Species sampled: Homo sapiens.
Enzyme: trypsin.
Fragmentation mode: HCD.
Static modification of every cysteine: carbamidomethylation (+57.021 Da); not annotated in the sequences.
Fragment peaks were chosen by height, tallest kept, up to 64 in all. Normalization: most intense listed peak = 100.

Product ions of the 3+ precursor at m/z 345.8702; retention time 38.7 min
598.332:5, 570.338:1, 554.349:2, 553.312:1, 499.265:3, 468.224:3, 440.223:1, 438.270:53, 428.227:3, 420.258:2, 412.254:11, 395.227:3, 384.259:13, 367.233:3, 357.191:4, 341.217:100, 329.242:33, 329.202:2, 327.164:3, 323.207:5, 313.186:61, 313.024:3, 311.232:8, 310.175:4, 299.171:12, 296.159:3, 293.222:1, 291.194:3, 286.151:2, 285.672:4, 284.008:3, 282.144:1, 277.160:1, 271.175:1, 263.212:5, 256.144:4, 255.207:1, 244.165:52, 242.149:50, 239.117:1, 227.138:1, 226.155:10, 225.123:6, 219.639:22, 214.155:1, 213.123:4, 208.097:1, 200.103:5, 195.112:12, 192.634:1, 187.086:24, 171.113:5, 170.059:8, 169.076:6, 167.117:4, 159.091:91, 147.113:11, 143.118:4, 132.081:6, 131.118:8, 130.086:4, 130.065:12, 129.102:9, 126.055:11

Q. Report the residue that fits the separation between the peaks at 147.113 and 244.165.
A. Gap 97.052: proline (P), residue mass 97.053.

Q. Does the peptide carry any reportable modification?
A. None to report.

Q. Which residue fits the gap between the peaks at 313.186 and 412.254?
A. The match is valine (V): gap 99.068, residue mass 99.068.

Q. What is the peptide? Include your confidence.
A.
1. LQAVWPPPK, probability 0.99

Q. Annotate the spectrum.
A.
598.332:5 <b5>, 570.338:1 <a5>, 554.349:2 <unassigned>, 553.312:1 <unassigned>, 499.265:3 <unassigned>, 468.224:3 <unassigned>, 440.223:1 <unassigned>, 438.270:53 <y4>, 428.227:3 <unassigned>, 420.258:2 <y4-18>, 412.254:11 <b4>, 395.227:3 <b4-17>, 384.259:13 <a4>, 367.233:3 <unassigned>, 357.191:4 <internal-AVW>, 341.217:100 <y3>, 329.242:33 <unassigned>, 329.202:2 <unassigned>, 327.164:3 <unassigned>, 323.207:5 <y3-18>, 313.186:61 <b3>, 313.024:3 <unassigned>, 311.232:8 <unassigned>, 310.175:4 <unassigned>, 299.171:12 <internal-QAV>, 296.159:3 <b3-17>, 293.222:1 <unassigned>, 291.194:3 <unassigned>, 286.151:2 <unassigned>, 285.672:4 <unassigned>, 284.008:3 <unassigned>, 282.144:1 <unassigned>, 277.160:1 <unassigned>, 271.175:1 <unassigned>, 263.212:5 <unassigned>, 256.144:4 <unassigned>, 255.207:1 <unassigned>, 244.165:52 <y2>, 242.149:50 <b2>, 239.117:1 <unassigned>, 227.138:1 <y2-17>, 226.155:10 <y2-18>, 225.123:6 <b2-17>, 219.639:22 <y4^2>, 214.155:1 <a2>, 213.123:4 <unassigned>, 208.097:1 <unassigned>, 200.103:5 <internal-QA>, 195.112:12 <internal-PP>, 192.634:1 <unassigned>, 187.086:24 <unassigned>, 171.113:5 <y3^2>, 170.059:8 <unassigned>, 169.076:6 <unassigned>, 167.117:4 <internal-PP-28>, 159.091:91 <Imm-W>, 147.113:11 <y1>, 143.118:4 <unassigned>, 132.081:6 <unassigned>, 131.118:8 <unassigned>, 130.086:4 <y1-17>, 130.065:12 <unassigned>, 129.102:9 <y1-18>, 126.055:11 <unassigned>

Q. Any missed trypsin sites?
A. There are none.